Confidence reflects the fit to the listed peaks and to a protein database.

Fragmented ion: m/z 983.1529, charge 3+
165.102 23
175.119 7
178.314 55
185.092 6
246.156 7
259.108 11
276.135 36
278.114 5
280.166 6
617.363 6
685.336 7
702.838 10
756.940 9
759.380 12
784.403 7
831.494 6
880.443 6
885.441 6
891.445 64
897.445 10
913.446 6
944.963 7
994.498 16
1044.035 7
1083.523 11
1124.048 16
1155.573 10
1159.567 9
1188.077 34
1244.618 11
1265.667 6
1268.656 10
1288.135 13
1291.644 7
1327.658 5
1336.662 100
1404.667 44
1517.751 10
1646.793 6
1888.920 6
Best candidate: FQPSLGAC(cam)VVELELPSHWFSQASTTR
Conf.: near certain
Other candidates: -
Chemical formula: C132H199N35O40S
Share of listed intensity explained: 56%
Organism: Homo sapiens
Precursor neutral mass: 2946.437 Da
Fragment matches: 175.12 is y1, 185.09 is internal-PS, 259.11 is b2-NH3, 276.14 is b2, 702.84 is y12(2+), 759.38 is y13(2+), 880.44 is y15(2+), 891.45 is y24(3+), 897.45 is y8, 944.96 is y16(2+), 994.50 is y17(2+), 1044.04 is y18(2+), 1083.52 is y9, 1124.05 is y19(2+), 1159.57 is y20(2+), 1188.08 is y21(2+), 1244.62 is y22(2+), 1288.14 is y23(2+), 1404.67 is y12, 1517.75 is y13, 1646.79 is y14, 1888.92 is y16

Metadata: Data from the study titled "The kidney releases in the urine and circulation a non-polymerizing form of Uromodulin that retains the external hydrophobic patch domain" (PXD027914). Sample source (organism): Homo sapiens. Sample details: method: Orbitrap Fusion Lumos, trypsin digest, EThcD. The protein sample was treated with trypsin for digestion. MS/MS fragmentation: HCD.